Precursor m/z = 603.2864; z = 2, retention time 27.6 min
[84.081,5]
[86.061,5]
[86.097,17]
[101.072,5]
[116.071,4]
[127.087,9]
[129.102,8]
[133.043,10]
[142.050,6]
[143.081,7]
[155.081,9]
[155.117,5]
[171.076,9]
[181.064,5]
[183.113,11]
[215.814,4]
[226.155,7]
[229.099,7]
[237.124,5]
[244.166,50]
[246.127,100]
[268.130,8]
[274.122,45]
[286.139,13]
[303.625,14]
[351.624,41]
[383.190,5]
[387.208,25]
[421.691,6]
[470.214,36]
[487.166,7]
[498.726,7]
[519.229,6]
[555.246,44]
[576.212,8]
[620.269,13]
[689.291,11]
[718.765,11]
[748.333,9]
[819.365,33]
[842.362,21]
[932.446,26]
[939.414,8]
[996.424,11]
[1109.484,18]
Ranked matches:
#1 C[Carbamidomethyl]LLAQTC[Carbamidomethyl]DPK	0.99
Molecular formula: C49H84N14O17S2
Precursor error: +0.2 ppm
Explained intensity: 50%
Bonds covered: 6 of 9
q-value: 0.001
Source protein: Protein psiH (psiH, Q94494)
Measured neutral mass: 1204.558 Da
Order not shown by the fragments: C1-L2, C7-D8, P9-K10
Peaks accounted for:
[84.081,5] imm. K-17
[86.061,5] ?
[86.097,17] imm. L/I
[101.072,5] imm. Q
[116.071,4] ?
[127.087,9] ?
[129.102,8] y1-18
[133.043,10] a1
[142.050,6] ?
[143.081,7] ?
[155.081,9] ?
[155.117,5] ?
[171.076,9] ?
[181.064,5] ?
[183.113,11] ?
[215.814,4] ?
[226.155,7] y2-18
[229.099,7] ?
[237.124,5] ?
[244.166,50] y2
[246.127,100] a2
[268.130,8] ?
[274.122,45] b2
[286.139,13] ?
[303.625,14] ?
[351.624,41] ?
[383.190,5] ?
[387.208,25] b3
[421.691,6] ?
[470.214,36] ?
[487.166,7] ?
[498.726,7] ?
[519.229,6] y4
[555.246,44] ?
[576.212,8] ?
[620.269,13] y5
[689.291,11] ?
[718.765,11] ?
[748.333,9] y6
[819.365,33] y7
[842.362,21] ?
[932.446,26] y8
[939.414,8] ?
[996.424,11] ?
[1109.484,18] ?

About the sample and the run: organism=Dictyostelium discoideum. Recorded for this sample: material: culture supernatant (secretome); treatment: starvation; time: 6 h; medium: phosphate buffer-sorbitol with 100 µM CaCl2. Digest: trypsin. Instrument for these spectra: Q Exactive.